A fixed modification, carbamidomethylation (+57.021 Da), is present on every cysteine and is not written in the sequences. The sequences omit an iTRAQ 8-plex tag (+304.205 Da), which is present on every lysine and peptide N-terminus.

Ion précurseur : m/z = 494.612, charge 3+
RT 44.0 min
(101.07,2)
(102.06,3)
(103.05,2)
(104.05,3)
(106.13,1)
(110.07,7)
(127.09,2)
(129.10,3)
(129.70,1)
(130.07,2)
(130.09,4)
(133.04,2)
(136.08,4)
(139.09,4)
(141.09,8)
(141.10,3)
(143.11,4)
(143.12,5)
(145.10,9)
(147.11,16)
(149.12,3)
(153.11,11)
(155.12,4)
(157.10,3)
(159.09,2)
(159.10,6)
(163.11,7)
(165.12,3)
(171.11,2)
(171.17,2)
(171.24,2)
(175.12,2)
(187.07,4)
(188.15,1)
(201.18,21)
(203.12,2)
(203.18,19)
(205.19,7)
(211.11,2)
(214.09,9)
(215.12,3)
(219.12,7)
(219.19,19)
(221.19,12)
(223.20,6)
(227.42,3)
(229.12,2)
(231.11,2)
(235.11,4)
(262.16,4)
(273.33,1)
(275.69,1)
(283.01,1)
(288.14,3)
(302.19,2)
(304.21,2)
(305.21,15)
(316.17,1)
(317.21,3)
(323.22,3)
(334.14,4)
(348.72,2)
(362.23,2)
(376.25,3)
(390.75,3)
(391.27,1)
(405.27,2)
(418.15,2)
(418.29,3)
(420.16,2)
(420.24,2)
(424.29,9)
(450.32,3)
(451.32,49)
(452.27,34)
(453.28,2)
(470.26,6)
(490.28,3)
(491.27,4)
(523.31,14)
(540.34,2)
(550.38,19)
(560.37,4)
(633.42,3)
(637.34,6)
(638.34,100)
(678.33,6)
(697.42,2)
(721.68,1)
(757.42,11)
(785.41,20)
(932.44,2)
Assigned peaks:
ion	m/z
y1 +K	451.32
y2 +V	550.38
y2 2+	275.69
y3 +M(ox)	697.42
b1 +F	452.27
b2 +A	523.31
b3 +D	638.34
b4 +F	785.41
b5 +M(ox)	932.44
y3-CH4SO	633.42
a1	424.29
a4	757.42
ADF internal	334.14
Imm-M	104.05
Putative peptide: FADFM(ox)VK (confidence 99%)
PTMs: oxidation on M5; Molecular formula: C55[13C]14H108N14[15N]2O17S; Intensity explained: 44%; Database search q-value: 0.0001; Order taken from the database: none

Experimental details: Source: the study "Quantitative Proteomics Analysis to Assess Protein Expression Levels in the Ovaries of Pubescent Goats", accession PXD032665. organism=Capra hircus. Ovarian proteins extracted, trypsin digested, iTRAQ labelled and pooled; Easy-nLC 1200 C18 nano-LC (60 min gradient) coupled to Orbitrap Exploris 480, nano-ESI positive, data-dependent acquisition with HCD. Conditions of this sample: strain: Anhui white goat; material: ovary; itraq mix: prepubertal and pubertal ovaries. Cleaved with trypsin.